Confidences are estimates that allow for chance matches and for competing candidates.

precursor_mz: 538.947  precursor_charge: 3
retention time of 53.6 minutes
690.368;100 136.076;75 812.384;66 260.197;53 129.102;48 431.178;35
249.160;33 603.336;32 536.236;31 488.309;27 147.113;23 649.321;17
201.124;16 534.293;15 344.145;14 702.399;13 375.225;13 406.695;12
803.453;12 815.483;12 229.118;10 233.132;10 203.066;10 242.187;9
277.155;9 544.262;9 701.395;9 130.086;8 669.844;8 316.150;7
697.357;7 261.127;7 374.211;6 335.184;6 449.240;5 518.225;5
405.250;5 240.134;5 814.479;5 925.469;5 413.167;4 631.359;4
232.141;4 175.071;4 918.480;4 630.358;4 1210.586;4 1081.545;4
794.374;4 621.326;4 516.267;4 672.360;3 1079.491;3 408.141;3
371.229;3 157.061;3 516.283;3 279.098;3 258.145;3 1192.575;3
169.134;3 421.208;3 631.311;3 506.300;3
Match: YLKEYDISDLDIK (confidence 0.99)
Modified residues: none | Elemental formula: C74H115N15O25 | Theoretical neutral mass: 1613.8189 Da | Intensity explained: 84% | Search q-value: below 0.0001 | Protein match: Isocitrate dehydrogenase [NADP] (icd, A0AA86ANI6) | Position in protein: 508-520 | Measured neutral mass: 1613.819 Da
Fragment matches: 129.102 -> y1-H2O; 130.086 -> y1-NH3; 136.076 -> immonium Y; 147.113 -> y1; 175.071 -> internal-SD-CO; 201.124 -> internal-IS; 203.066 -> internal-SD; 229.118 -> internal-DI; 240.134 -> internal-KE-H2O; 242.187 -> y2-H2O; 249.160 -> a2; 258.145 -> internal-KE; 260.197 -> y2; 277.155 -> b2; 279.098 -> internal-YD; 316.150 -> internal-DIS; 344.145 -> internal-DLD; 371.229 -> internal-LKE; 375.225 -> y3; 405.250 -> b3; 406.695 -> b6²⁺; 408.141 -> internal-EYD; 421.208 -> internal-KEY; 431.178 -> internal-DISD; 488.309 -> y4; 506.300 -> a4; 516.283 -> b4-H2O; 534.293 -> b4; 536.236 -> internal-KEYD; 603.336 -> y5; 669.844 -> y11²⁺; 672.360 -> y6-H2O; 690.368 -> y6; 697.357 -> b5; 794.374 -> b6-H2O; 803.453 -> y7; 812.384 -> b6; 918.480 -> y8; 925.469 -> b7; 1081.545 -> y9; 1192.575 -> y10-H2O; 1210.586 -> y10

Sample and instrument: The study's record names Sulfurospirillum multivorans and Sulfurospirillum cavolei NBRC 109482. Recorded for this sample: material: cells; extract: crude extract, short SDS gel cleanup. The digest was prepared with trypsin. Acquired on Orbitrap Fusion with HCD.